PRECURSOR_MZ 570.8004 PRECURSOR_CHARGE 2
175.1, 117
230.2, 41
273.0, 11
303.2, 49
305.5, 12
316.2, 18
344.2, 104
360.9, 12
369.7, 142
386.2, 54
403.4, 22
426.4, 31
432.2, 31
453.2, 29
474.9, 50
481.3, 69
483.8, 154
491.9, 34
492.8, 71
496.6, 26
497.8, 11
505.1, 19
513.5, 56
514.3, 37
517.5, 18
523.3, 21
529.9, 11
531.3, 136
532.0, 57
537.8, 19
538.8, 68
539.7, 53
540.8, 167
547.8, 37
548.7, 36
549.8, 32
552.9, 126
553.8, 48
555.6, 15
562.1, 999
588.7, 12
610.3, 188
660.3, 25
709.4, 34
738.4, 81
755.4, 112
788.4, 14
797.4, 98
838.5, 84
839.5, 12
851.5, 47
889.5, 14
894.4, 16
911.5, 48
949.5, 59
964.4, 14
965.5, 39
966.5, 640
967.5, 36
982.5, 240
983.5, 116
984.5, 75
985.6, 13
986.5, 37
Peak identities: parent-H2O²⁺ at 562.1, b(6) at 966.5, b(3) at 610.3, b(6)²⁺ at 483.8, b(4)²⁺ at 369.7, y(4) at 531.3, y(1) at 175.1, b(1) at 344.2, y(6) at 797.4, b(4) at 738.4, b(2) at 481.3, b(6)-NH3 at 949.5, y(3)-NH3 at 386.2, b(5) at 851.5, b(6) iso1 at 967.5, a(2) at 453.2, y(5) at 660.3, y(3) at 403.4
Best candidate: [TMT6plex]-NHEQLDR (99%)
PTMs: a TMT 6/10/11-plex tag on the N-terminus
Elemental formula: C44[13C]4H78N15[15N]O16
Share of listed intensity explained: 59%
Bond coverage: 6 of 6
Stretches of unproven order: none

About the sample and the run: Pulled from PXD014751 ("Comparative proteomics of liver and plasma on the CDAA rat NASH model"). Organism(s): Rattus norvegicus. Recorded for this sample: strain: Han Wistar (RjHan:WI); time: 12 weeks on diet; diet: CDAA and CSAA animals mixed in one TMT plex. The protease used was trypsin. These are CID spectra acquired on Orbitrap Fusion Lumos. Fragment tolerance: 0.5 m/z.